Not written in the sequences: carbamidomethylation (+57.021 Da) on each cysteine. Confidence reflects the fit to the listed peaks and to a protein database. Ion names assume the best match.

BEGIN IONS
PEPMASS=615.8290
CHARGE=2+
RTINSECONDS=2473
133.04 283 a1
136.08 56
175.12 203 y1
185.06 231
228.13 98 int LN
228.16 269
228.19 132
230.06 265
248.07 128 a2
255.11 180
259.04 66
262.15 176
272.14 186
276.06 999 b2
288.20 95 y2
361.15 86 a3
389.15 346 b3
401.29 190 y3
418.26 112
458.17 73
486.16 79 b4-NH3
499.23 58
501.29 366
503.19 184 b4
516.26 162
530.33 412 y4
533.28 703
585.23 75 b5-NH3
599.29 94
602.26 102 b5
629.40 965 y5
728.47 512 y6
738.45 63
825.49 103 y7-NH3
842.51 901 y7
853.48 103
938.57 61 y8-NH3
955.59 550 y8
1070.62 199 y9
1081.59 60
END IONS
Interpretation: CDLNVVELLR
Conf.: near certain
Lower-ranked matches: none close
Formula: C52H91N15O17S
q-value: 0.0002
Source protein: Lipocalin 6 (LCN6, F7CXM9)
Location: 81-90
Residues whose order the peaks leave open: none

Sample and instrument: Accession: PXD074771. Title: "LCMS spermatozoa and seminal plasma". In terms of species, the sample is from Equus caballus. Sample conditions: material: seminal plasma. Peptides were produced with trypsin as the protease. Run on Q Exactive HF, fragmented with HCD.